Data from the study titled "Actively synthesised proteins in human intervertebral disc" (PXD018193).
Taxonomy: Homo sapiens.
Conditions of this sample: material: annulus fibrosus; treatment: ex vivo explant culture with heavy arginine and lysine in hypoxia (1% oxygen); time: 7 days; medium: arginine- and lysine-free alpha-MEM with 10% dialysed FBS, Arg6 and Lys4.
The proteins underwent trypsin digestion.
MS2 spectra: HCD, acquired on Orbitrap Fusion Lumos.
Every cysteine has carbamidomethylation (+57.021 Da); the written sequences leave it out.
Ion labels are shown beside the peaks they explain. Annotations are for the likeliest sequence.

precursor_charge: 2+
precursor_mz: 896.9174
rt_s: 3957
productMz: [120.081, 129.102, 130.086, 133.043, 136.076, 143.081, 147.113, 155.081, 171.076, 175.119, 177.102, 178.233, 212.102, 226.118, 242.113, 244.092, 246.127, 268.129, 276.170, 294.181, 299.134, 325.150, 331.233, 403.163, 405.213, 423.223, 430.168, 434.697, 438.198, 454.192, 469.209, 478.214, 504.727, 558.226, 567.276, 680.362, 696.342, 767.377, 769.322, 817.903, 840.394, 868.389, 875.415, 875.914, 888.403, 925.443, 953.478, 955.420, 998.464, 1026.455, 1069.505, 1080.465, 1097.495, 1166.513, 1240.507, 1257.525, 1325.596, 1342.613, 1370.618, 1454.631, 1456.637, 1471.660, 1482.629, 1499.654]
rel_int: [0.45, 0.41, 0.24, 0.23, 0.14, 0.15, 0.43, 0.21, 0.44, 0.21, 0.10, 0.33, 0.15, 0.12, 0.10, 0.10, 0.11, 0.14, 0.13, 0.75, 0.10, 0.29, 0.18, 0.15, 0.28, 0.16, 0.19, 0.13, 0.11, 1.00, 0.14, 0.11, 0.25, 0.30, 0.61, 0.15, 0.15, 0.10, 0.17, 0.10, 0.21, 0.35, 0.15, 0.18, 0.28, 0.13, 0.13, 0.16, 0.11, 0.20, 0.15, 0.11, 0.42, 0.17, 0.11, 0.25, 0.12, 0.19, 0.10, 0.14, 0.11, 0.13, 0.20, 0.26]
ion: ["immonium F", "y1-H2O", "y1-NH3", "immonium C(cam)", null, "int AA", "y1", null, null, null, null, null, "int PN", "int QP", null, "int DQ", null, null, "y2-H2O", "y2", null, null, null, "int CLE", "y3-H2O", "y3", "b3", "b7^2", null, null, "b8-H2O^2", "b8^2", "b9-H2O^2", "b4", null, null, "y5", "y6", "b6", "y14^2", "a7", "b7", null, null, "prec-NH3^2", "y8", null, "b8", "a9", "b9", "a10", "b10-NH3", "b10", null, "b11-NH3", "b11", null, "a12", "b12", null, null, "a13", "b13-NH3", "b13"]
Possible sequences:
#1 (carb)-DRDQPNVSAACLEFK 0.60